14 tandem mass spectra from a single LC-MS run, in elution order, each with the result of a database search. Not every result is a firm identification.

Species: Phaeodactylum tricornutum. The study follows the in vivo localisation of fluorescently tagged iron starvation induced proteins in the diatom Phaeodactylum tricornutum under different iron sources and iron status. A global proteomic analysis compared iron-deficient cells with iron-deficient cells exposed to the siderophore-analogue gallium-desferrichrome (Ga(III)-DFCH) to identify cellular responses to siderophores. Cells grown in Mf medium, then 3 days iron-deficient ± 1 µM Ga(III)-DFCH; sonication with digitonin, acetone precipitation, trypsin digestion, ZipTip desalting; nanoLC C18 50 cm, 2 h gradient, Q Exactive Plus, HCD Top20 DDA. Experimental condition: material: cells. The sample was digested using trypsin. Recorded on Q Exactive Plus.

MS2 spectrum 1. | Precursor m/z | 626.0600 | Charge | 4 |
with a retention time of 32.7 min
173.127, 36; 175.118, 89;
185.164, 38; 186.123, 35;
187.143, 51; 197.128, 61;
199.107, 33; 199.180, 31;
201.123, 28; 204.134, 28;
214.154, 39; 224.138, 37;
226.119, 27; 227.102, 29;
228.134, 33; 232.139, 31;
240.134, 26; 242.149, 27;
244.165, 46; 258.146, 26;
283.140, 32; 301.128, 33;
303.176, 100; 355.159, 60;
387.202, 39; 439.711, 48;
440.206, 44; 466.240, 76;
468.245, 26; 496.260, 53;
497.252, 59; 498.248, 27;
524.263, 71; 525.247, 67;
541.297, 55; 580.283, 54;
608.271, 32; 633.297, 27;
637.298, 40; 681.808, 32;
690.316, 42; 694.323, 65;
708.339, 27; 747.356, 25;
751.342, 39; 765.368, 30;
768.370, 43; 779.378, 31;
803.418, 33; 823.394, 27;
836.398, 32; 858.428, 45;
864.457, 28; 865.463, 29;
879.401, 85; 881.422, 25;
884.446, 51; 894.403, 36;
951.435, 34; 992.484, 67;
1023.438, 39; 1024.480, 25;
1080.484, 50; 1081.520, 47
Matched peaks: no assignments
Assignment: unidentified

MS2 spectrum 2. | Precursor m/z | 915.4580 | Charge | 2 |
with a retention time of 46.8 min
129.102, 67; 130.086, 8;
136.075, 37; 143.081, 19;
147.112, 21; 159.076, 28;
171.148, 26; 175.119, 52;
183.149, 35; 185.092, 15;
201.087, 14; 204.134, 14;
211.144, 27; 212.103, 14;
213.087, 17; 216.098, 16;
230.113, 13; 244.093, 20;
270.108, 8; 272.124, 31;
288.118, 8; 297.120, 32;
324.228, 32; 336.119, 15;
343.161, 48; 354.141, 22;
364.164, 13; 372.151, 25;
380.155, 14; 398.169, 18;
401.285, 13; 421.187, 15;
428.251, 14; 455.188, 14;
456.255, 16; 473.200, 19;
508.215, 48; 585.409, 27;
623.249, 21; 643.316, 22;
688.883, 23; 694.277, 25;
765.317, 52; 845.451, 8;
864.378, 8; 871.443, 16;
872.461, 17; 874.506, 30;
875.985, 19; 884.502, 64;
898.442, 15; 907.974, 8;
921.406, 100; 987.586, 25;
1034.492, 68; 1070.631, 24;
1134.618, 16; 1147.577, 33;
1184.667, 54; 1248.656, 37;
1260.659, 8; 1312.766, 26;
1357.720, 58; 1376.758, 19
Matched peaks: [(147.11, "y1 +K"), (204.13, "y2 +G"), (364.16, "y3 +C(+57.02)"), (421.19, "y4 +G"), (508.22, "y5 +S"), (623.25, "y6 +D"), (694.28, "y7 +A"), (765.32, "y8 +A"), (864.38, "y9 +V"), (921.41, "y10 +G"), (1034.49, "y11 +I"), (1147.58, "y12 +I"), (1260.66, "y13 +I"), (1357.72, "y14 +P"), (244.09, "b2 +(+57.02)-EG"), (372.15, "b3 +Q"), (473.20, "b4 +T"), (129.10, "y1-H2O"), (130.09, "y1-NH3"), (354.14, "b3-H2O"), (455.19, "b4-H2O"), (159.08, "a1"), (216.10, "a2"), (324.23, "internal PII")]
Assignment: (+57.02)-EGQTPIIIGVAADSGC(+57.02)GK
P(correct): 60%
Not ruled out: E(+57.02)GQTPIIIGVAADSGC(+57.02)GK - 15%

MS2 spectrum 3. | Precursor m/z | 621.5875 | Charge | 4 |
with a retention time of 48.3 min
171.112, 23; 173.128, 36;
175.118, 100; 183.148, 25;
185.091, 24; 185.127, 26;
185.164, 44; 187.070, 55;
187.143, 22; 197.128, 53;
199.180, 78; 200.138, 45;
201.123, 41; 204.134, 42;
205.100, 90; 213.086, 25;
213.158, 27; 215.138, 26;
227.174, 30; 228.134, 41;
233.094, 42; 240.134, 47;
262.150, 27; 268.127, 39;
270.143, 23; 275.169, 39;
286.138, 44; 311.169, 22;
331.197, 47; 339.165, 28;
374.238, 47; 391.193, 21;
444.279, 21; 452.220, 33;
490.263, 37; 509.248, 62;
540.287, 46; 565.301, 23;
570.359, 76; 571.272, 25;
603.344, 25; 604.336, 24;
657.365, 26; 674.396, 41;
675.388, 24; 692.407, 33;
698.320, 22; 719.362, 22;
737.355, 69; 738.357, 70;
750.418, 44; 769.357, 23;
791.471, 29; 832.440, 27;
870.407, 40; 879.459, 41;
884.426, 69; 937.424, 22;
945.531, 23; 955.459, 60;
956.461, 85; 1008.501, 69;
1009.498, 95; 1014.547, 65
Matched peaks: [(204.13, "y2 +GK"), (275.17, "y3 +A"), (374.24, "y4 +V"), (570.36, "y6 +PV"), (692.41, "b6"), (791.47, "b7 +V"), (674.40, "b6-H2O")]
Assignment: QIHLSLVANPSHLEC(+57.02)VNPVVAGK with an M+1 precursor
P(correct): 90%
Intensity explained: 12%
Cleavages seen: 6 of 22
Source protein: 2-oxoglutarate dehydrogenase, mitochondrial (PTTT1_LOCUS17809, A0A8J9X2L8)
Protein's organism: Phaeodactylum tricornutum
Residues the ladder does not order: Q1-L6, A8-N17, P18-V19, G22-K23

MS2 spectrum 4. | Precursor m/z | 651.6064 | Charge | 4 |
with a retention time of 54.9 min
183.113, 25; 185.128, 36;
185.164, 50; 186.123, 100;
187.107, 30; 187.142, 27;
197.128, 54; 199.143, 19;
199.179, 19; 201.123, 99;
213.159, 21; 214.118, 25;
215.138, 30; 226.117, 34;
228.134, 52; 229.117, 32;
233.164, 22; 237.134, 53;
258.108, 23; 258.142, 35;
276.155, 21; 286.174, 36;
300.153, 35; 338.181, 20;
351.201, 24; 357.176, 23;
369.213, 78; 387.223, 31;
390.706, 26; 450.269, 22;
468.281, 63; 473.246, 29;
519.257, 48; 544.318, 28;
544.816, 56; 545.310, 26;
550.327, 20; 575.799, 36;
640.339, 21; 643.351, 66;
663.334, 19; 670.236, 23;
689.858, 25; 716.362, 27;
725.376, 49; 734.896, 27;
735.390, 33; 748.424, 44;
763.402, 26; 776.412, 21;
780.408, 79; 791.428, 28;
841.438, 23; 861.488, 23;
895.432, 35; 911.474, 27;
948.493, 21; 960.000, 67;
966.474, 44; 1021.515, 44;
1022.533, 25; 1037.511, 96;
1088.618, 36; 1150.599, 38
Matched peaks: [(473.25, "y4"), (643.35, "y6 +GI"), (780.41, "y7 +H"), (390.71, "y7 2+"), (895.43, "y8 +D"), (966.47, "y9 +A"), (1037.51, "y10 +A"), (519.26, "y10 2+"), (1150.60, "y11 +I"), (575.80, "y11 2+"), (689.86, "y13 2+ +DL"), (725.38, "y14 2+ +A"), (911.47, "y18 2+"), (960.00, "y19 2+ +P"), (640.34, "y19 3+"), (286.17, "b3 +TAI"), (716.36, "y14-H2O 2+"), (258.11, "internal AAD"), (300.15, "internal LAD"), (357.18, "internal PSAT")]
Assignment: TAINVGKPSATLADLIAADHGINPSR with an M+1 precursor
P(correct): 90%
Intensity explained: 35%
Cleavages seen: 12 of 25
Source protein: Phosphoglycolate phosphatase (PGP_2, B7G5Q4)
Protein's organism: Phaeodactylum tricornutum
Residues the ladder does not order: T1-I3, N4-K7, S9-L12, D14-L15, G21-I22, N23-R26

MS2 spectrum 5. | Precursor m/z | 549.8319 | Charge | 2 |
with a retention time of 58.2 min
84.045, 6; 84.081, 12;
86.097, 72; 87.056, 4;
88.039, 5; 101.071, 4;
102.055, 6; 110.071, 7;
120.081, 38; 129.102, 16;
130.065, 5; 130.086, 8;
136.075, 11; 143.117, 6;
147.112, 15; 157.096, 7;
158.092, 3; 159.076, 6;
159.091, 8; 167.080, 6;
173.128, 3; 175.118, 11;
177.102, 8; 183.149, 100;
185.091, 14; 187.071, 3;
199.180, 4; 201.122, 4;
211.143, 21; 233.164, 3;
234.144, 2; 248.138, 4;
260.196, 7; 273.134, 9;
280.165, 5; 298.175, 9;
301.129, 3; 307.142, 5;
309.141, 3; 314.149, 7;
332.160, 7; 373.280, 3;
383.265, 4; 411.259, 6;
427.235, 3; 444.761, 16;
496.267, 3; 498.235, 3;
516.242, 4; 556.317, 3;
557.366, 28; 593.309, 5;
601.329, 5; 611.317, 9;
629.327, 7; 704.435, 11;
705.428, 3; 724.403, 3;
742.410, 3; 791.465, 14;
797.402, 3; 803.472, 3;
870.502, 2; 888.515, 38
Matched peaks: [(147.11, "y1 +K"), (260.20, "y2 +I"), (373.28, "y3 +I"), (557.37, "y5 +PS"), (704.44, "y6 +F"), (791.47, "y7 +S"), (888.52, "y8 +P"), (444.76, "y8 2+"), (211.14, "b2 +PI"), (129.10, "y1-H2O"), (130.09, "y1-NH3"), (870.50, "y8-H2O"), (183.15, "a2"), (157.10, "internal PS-CO"), (167.08, "internal PS-H2O"), (173.13, "internal SI-CO"), (185.09, "internal PS"), (201.12, "internal SI"), (280.17, "internal IPS-H2O"), (298.18, "internal IPS"), (314.15, "internal PSF-H2O"), (332.16, "internal PSF"), (411.26, "internal PSII"), (516.24, "internal PSFPS"), (629.33, "internal PSFPSI"), (84.08, "imm. K-NH3"), (86.10, "imm. L/I"), (120.08, "imm. F")]
Assignment: PIPSFPSIIK
P(correct): 98%
Intensity explained: 73%
Cleavages seen: 7 of 9
Source protein: Uncharacterized protein (PTTT1_LOCUS37178, A0A8J9X4U8)
Protein's organism: Phaeodactylum tricornutum
Residues the ladder does not order: P1-I2, P6-S7

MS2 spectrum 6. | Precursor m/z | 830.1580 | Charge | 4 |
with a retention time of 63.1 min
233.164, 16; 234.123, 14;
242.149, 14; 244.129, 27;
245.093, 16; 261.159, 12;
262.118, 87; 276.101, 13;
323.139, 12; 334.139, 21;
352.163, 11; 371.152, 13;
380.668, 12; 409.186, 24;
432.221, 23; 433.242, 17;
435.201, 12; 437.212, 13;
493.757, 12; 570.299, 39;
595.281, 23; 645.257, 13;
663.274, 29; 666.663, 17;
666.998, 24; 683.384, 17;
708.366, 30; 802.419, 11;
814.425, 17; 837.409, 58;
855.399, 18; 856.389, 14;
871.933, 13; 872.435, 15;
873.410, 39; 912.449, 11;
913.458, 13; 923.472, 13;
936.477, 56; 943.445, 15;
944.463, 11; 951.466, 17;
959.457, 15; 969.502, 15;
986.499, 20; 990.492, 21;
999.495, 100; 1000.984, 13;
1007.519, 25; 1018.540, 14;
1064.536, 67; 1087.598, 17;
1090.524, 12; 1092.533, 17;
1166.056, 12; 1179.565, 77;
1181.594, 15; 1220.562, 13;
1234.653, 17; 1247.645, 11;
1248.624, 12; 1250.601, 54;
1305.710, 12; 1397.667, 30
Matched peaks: [(433.24, "y4"), (570.30, "y5 +H"), (683.38, "y6 +I"), (1087.60, "y9 +YQL"), (1234.65, "y10 +F"), (1305.71, "y11 +A"), (814.43, "y14 2+ +GQH"), (871.93, "y15 2+ +N(+0.98)"), (999.50, "y18 2+ +PGT"), (666.66, "y18 3+"), (1092.53, "y20 2+ +GE"), (1166.06, "y21 2+ +F"), (276.10, "b2 +M(+15.99)Q"), (663.27, "b6"), (873.41, "b8 +PI"), (986.50, "b9 +I"), (913.46, "y16-H2O 2+"), (990.49, "y18-H2O 2+"), (645.26, "b6-H2O"), (855.40, "b8-H2O"), (856.39, "b8-NH3"), (334.14, "internal FGE"), (667.00, "y18 3+ M+1"), (872.44, "y15 2+ M+1")]
Assignment: M(+15.99)QTQTGPIIFGEPGTN(+0.98)GQHAFYQLIHQGTK with an M+1 precursor
P(correct): 90%
Intensity explained: 37%
Cleavages seen: 14 of 29
Source protein: Glucose-6-phosphate isomerase (GPI, A5XB29)
Protein's organism: Phaeodactylum tricornutum
Residues the ladder does not order: M1-Q2, T3-G6, P7-I8, G11-E12, P13-T15, G17-H19, Y22-L24, Q27-K30

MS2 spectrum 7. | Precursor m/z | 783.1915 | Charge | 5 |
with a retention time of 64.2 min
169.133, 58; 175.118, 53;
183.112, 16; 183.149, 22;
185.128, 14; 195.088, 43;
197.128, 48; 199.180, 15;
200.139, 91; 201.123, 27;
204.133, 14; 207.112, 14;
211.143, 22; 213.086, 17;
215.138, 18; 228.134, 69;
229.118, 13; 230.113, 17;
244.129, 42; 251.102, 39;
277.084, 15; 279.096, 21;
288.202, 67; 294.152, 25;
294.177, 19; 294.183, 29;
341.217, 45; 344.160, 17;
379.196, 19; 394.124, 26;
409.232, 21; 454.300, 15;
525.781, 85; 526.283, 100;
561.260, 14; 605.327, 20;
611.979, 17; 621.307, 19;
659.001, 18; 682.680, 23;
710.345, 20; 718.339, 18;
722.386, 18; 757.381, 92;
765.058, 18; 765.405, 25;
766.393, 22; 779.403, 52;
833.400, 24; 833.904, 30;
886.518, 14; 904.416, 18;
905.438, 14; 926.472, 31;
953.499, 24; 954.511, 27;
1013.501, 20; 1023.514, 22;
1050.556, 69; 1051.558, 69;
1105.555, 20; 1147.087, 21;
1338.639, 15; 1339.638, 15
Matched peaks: [(175.12, "y1 +R"), (288.20, "y2 +L"), (722.39, "y6"), (779.40, "y7 +G"), (926.47, "y8 +F"), (1013.50, "y9 +S"), (1050.56, "y18 2+"), (195.09, "b2 +GH"), (294.15, "b3 +V"), (1339.64, "b12"), (710.35, "b13-NH3 2+")]
Assignment: GHVFTEEQRPGTPQM(+15.99)TLLAYLPVM(+57.02)ESFGFTADLR
P(correct): 15%
Not ruled out: GHVFTEEQRPGTPQM(+15.99)TLLAYLPVME(+57.02)SFGFTADLR - 15%

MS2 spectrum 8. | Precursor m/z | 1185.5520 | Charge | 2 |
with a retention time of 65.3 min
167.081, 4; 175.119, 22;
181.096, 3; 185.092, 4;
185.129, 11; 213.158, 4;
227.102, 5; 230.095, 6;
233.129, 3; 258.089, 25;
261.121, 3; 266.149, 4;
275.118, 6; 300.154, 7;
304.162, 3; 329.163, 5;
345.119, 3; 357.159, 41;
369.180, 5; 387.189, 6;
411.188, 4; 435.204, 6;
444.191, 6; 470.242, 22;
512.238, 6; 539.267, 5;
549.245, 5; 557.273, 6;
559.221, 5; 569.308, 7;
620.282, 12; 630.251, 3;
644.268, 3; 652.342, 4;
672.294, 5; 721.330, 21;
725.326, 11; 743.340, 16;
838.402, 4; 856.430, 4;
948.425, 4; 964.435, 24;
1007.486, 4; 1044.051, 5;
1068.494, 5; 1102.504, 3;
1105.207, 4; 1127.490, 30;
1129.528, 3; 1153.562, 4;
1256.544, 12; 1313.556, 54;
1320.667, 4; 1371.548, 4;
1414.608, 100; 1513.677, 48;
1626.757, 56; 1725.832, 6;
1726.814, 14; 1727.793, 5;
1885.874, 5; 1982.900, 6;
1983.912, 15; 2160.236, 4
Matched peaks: [(175.12, "y1 +R"), (304.16, "y2 +E"), (435.20, "y3 +M"), (549.25, "y4 +N"), (620.28, "y5 +A"), (721.33, "y6 +T"), (964.44, "y8 +GW"), (1127.49, "y9 +Y"), (1256.54, "y10 +E"), (1313.56, "y11 +G"), (1414.61, "y12 +T"), (1513.68, "y13 +V"), (1626.76, "y14 +L"), (1725.83, "y15 +V"), (1885.87, "y16 +C(+57.02)"), (1982.90, "y17 +P"), (185.13, "b2 +LA"), (300.15, "b3 +D"), (387.19, "b4 +S"), (644.27, "b6 +PC(+57.02)"), (743.34, "b7 +V"), (856.43, "b8 +L"), (369.18, "b4-H2O"), (725.33, "b7-H2O"), (838.40, "b8-H2O"), (167.08, "internal SP-H2O"), (185.09, "internal SP"), (213.16, "internal VL"), (230.10, "internal PC(+57.02)-CO"), (258.09, "internal PC(+57.02)"), (357.16, "internal PC(+57.02)V"), (444.19, "internal SPC(+57.02)V"), (470.24, "internal PC(+57.02)VL"), (569.31, "internal PC(+57.02)VLV"), (1983.91, "y17 M+1")]
Assignment: LADSPC(+57.02)VLVTGEYGWTANMER with an M+1 precursor
P(correct): 99%
Intensity explained: 82%
Cleavages seen: 18 of 20
Source protein: Histidine kinase/HSP90-like ATPase domain-containing protein (PHATRDRAFT_55230, B7GES3)
Protein's organism: Phaeodactylum tricornutum
Residues the ladder does not order: L1-A2, G14-W15

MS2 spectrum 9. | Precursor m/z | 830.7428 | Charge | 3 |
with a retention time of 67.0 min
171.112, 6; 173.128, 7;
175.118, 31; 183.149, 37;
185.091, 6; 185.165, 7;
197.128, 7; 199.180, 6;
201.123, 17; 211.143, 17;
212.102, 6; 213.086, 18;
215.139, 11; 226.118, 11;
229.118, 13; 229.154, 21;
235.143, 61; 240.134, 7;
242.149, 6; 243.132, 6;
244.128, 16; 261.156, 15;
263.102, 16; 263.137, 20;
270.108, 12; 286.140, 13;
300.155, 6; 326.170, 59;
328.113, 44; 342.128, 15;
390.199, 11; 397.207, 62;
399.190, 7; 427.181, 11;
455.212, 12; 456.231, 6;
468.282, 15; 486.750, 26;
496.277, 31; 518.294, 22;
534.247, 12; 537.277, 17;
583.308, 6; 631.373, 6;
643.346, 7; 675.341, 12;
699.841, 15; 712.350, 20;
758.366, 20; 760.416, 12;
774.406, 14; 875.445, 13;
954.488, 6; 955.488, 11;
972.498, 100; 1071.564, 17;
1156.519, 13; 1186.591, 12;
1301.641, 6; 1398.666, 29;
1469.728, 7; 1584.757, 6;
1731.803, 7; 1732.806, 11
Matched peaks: [(261.16, "y2 +NK"), (390.20, "y3 +E"), (518.29, "y4 +K"), (631.37, "y5 +I"), (760.42, "y6 +E"), (875.45, "y7 +D"), (972.50, "y8 +P"), (486.75, "y8 2+"), (1071.56, "y9 +V"), (1186.59, "y10 +D"), (1301.64, "y11 +D"), (1398.67, "y12 +P"), (699.84, "y12 2+"), (1469.73, "y13 +A"), (1584.76, "y14 +D"), (1731.80, "y15 +F"), (263.14, "b2 +VY"), (244.13, "y2-NH3"), (954.49, "y8-H2O"), (955.49, "y8-NH3"), (235.14, "a2"), (286.14, "internal DAV"), (300.16, "internal LDA"), (326.17, "internal PLD"), (328.11, "internal PDD"), (342.13, "internal PDE"), (397.21, "internal PLDA"), (427.18, "internal PDDV"), (455.21, "internal PDEI"), (496.28, "internal PLDAV"), (583.31, "internal PDEIK"), (643.35, "internal PLDAVF"), (712.35, "internal PDEIKE"), (1732.81, "y15 M+1")]
Assignment: VYPLDAVFDAPDDVPDEIKENK with an M+1 precursor
P(correct): 99%
Intensity explained: 65%
Cleavages seen: 15 of 21
Source protein: Enoyl-[acyl-carrier-protein] reductase (NADH) (PTTT1_LOCUS28402, A0A8J9S8F9)
Protein's organism: Phaeodactylum tricornutum
Residues the ladder does not order: V1-Y2, P3-V7, N21-K22

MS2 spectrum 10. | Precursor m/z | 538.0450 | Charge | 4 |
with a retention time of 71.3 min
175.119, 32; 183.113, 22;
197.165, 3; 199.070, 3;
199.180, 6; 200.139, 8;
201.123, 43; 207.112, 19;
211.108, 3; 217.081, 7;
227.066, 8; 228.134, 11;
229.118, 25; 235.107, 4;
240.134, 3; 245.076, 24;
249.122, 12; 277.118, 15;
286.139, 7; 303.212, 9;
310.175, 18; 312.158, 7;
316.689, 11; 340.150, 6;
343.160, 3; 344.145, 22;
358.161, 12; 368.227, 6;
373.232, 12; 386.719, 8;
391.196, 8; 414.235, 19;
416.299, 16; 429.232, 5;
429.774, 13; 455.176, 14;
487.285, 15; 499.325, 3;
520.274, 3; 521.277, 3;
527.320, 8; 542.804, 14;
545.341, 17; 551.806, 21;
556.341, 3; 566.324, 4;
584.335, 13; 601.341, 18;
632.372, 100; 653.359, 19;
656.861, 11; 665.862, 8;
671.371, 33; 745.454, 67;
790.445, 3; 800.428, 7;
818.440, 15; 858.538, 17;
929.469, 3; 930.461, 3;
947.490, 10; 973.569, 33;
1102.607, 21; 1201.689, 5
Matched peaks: [(175.12, "y1 +R"), (303.21, "y2 +K"), (416.30, "y3 +L"), (545.34, "y4 +E"), (632.37, "y5 +S"), (316.69, "y5 2+"), (745.45, "y6 +L"), (373.23, "y6 2+"), (858.54, "y7 +L"), (429.77, "y7 2+"), (973.57, "y8 +D"), (487.29, "y8 2+"), (1102.61, "y9 +E"), (551.81, "y9 2+"), (1201.69, "y10 +V"), (601.34, "y10 2+"), (665.86, "y11 2+ +E"), (414.24, "b4"), (527.32, "b5 +L"), (584.34, "b6 +G"), (671.37, "b7 +S"), (818.44, "b8 +F"), (947.49, "b9 +E"), (200.14, "y3-NH3 2+"), (542.80, "y9-H2O 2+"), (656.86, "y11-H2O 2+"), (566.32, "b6-H2O"), (653.36, "b7-H2O"), (800.43, "b8-H2O"), (929.47, "b9-H2O"), (930.46, "b9-NH3"), (499.33, "a5"), (556.34, "a6"), (790.45, "a8"), (183.11, "internal LS-H2O"), (199.07, "internal SE-H2O"), (201.12, "internal LS"), (207.11, "internal SF-CO"), (217.08, "internal SE"), (227.07, "internal ED-H2O"), (229.12, "internal DL"), (235.11, "internal SF"), (245.08, "internal ED"), (249.12, "internal FE-CO"), (277.12, "internal FE"), (286.14, "internal LGD"), (340.15, "internal EVE-H2O"), (343.16, "internal GDLG"), (344.15, "internal VED"), (358.16, "internal EVE"), (429.23, "internal DLLS")]
Assignment: KLGDLGSFEVEDLLSELKR with an M+1 precursor
P(correct): 99%
Intensity explained: 90%
Cleavages seen: 15 of 18
Source protein: threonine--tRNA ligase (PHATR_33493, B5Y5F7)
Protein's organism: Phaeodactylum tricornutum
Residues the ladder does not order: K1-D4

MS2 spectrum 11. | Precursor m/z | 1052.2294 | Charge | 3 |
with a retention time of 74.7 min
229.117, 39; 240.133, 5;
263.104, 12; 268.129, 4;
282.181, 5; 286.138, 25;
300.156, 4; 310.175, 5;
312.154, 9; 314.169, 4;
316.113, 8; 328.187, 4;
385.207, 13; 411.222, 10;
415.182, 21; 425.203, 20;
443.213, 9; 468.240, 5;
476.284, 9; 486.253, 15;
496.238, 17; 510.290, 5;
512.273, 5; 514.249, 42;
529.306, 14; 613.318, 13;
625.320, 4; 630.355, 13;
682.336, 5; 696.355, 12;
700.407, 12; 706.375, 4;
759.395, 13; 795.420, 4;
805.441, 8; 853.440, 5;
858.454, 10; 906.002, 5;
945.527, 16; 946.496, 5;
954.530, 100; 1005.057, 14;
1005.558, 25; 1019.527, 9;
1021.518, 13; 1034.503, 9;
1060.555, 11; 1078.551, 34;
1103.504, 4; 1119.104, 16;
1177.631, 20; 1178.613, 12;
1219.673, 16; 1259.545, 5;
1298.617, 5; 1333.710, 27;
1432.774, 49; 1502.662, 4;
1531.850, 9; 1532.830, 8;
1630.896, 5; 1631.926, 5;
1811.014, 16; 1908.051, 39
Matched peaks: no assignments
Assignment: no confident match

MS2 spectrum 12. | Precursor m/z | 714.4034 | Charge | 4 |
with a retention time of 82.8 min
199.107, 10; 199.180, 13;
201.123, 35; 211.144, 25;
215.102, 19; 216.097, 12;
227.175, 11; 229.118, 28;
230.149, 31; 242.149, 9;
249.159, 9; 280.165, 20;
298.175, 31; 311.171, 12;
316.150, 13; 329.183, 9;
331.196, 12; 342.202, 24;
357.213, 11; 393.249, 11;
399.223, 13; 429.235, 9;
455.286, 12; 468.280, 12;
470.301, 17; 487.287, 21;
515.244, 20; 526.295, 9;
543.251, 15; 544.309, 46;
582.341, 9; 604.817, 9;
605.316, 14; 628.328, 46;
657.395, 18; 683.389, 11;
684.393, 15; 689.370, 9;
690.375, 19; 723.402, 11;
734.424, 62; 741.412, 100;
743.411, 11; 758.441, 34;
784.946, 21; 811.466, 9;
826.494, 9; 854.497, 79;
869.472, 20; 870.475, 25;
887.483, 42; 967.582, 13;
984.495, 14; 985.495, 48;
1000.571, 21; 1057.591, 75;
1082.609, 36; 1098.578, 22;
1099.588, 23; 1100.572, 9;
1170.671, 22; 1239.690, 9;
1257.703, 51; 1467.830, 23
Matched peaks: [(1057.59, "y20 2+"), (1170.67, "y22 2+ +IL"), (515.24, "b5"), (628.33, "b6 +I"), (741.41, "b7 +L"), (854.50, "b8 +L"), (967.58, "b9 +L"), (1082.61, "b10 +D"), (230.15, "y2-H2O"), (723.40, "b7-H2O"), (582.34, "b11-H2O 2+"), (280.17, "internal VTP-H2O"), (298.18, "internal VTP"), (316.15, "internal DVT"), (329.18, "internal TLGG"), (342.20, "internal DIL"), (357.21, "internal KDI"), (399.22, "internal TPLS"), (429.24, "internal LDVT"), (455.29, "internal DILL"), (468.28, "internal PLSLG")]
Assignment: GDVKDILLLDVTPLSLGIE(+57.02)TLGGVMTK
P(correct): 20%
Not ruled out: GDVKDILLLDVTPLSLGIETLGGVM(+57.02)TK - 10%

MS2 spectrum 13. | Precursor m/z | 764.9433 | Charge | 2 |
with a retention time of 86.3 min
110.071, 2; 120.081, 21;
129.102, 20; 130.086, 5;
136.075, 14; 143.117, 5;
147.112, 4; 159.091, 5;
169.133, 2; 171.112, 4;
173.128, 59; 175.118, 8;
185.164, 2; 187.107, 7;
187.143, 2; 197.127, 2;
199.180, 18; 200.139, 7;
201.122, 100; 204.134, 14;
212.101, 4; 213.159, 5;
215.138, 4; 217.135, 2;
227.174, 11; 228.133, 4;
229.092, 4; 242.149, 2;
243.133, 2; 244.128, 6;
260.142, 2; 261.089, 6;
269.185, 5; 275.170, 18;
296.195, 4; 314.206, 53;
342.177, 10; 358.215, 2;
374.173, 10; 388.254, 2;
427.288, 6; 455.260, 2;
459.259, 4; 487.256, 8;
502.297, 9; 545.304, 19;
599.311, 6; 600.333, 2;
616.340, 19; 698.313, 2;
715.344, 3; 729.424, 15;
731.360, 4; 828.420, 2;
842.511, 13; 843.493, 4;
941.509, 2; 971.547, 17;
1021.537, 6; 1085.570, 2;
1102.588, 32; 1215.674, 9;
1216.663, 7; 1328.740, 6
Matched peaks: no assignments
Assignment: no reliable match

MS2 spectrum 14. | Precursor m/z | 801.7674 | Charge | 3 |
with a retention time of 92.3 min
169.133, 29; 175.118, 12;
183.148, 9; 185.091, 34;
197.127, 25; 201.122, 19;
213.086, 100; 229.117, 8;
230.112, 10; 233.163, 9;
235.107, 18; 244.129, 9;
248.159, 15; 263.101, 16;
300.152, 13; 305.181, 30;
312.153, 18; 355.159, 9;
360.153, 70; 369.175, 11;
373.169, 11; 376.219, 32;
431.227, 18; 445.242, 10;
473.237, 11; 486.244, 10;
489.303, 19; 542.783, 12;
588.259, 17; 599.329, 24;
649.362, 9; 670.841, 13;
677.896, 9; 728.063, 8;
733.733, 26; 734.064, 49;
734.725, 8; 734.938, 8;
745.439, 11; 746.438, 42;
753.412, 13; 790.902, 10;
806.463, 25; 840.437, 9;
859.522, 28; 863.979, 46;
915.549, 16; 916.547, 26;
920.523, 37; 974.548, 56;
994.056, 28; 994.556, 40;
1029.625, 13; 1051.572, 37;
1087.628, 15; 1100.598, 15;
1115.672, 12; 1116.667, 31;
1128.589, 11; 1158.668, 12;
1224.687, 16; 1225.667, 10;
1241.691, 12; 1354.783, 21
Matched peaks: [(248.16, "y2 +TK"), (305.18, "y3 +G"), (376.22, "y4 +A"), (489.30, "y5 +L"), (746.44, "y8 +GSI"), (859.52, "y9 +L"), (974.55, "y10 +D"), (1087.63, "y11 +L"), (1158.67, "y12 +A"), (197.13, "b2 +VP"), (369.18, "b3 +D(+57.02)"), (169.13, "a2"), (230.11, "internal AGT"), (300.15, "internal ALD"), (373.17, "internal LDGS")]
Assignment: VPD(+57.02)FLDGSLIMALDLGSILAGTK
P(correct): 10%
Not ruled out: VPDFLD(+57.02)GSLIMALDLGSILAGTK - 10%; VPDFLDGSLIM(+57.02)ALDLGSILAGTK - 10%